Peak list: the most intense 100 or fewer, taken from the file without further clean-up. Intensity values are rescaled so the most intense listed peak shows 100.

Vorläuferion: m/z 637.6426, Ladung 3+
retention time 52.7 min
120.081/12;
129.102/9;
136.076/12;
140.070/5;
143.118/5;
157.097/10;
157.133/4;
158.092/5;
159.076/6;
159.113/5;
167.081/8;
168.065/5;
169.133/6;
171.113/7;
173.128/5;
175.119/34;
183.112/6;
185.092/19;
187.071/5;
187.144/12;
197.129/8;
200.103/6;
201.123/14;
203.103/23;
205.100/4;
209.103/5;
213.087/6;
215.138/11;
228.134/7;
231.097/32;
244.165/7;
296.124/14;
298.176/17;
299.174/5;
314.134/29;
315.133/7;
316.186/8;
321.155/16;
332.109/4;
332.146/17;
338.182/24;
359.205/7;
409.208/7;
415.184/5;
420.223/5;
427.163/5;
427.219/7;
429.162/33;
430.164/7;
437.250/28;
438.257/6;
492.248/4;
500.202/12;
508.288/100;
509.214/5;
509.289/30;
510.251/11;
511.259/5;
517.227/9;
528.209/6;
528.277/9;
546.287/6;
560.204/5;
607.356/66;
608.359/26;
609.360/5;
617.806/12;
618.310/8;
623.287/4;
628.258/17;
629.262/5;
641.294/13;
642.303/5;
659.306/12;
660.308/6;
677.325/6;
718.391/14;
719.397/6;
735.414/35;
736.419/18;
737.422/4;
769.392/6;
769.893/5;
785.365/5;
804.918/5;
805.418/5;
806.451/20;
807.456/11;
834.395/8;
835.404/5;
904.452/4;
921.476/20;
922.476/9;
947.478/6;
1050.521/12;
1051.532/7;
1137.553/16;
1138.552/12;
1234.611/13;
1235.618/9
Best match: TETLTMPSEDAQVAVYR
Confidence: 99%
Alternative assignments: none close
Modifications: none
Elemental formula: C81H131N21O30S
Theoretical neutral mass: 1909.9091 Da
Precursor mass error: -1.7 ppm
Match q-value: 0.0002
Protein match: Mycocerosate synthase (mas, A0ABD4Q2W2)
Species: Mycobacterium tuberculosis
Observed mass: 1909.906 Da
Order not fixed by the main ion series: T1-E2, L4-M6
Peaks accounted for: y4 at 508.288, y5 at 607.356, y6 at 735.414, y1 at 175.119, int. PSED at 429.162, b2 at 231.097, y4 isotope at 509.289, b3-H2O at 314.134, y3 at 437.250, y5 isotope at 608.359, y2 at 338.182, a2 at 203.103, y8 at 921.476, y7 at 806.451, int. PS at 185.092, y6 isotope at 736.419, int. TLT-H2O at 298.176, int. PSEDAQ at 628.258, b3 at 332.146, y2-NH3 at 321.155, y10 at 1137.553, y6-NH3 at 718.391, y11 at 1234.611, y10 isotope at 1138.552, int. TL-CO at 187.144, y11 2+ at 617.806, b6-H2O at 659.306, imm Y at 136.076, int. PSEDA at 500.202, y9 at 1050.521, y7 isotope at 807.456, int. TL at 215.138, int. PS-CO at 157.097, y11 isotope at 1235.618, y8 isotope at 922.476, int. TLT at 316.186, int. PS-H2O at 167.081, y11 2+ isotope at 618.310, int. TL-H2O at 197.129, int. PSED isotope at 430.164, b4-H2O at 427.219, int. DAQ at 315.133, int. QV at 228.134, int. VA at 171.113, y9 isotope at 1051.532, y3 isotope at 438.257, int. DA-CO at 159.076, int. AQ at 200.103, b2-H2O at 213.087, y6-NH3 isotope at 719.397, b6-H2O isotope at 660.308, int. VA-CO at 143.118, int. AQV at 299.174, int. DA at 187.071, y3-NH3 at 420.223, y5 2nd isotope at 609.360, int. PSEDAQ isotope at 629.262, y1-NH3 at 158.092, y6 2nd isotope at 737.422, y8-NH3 at 904.452, int. SED at 332.109

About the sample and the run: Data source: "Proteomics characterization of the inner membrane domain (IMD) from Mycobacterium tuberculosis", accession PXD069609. Material from Mycobacterium tuberculosis TBR27 was analysed. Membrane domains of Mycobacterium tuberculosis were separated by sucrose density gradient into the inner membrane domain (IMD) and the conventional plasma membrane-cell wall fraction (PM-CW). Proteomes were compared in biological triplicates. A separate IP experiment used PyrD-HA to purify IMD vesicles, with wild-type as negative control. Experimental condition: material: inner membrane domain fraction; medium: Middlebrook 7H9 with OADC. Protein digestion was performed with trypsin. Instrument | Q Exactive.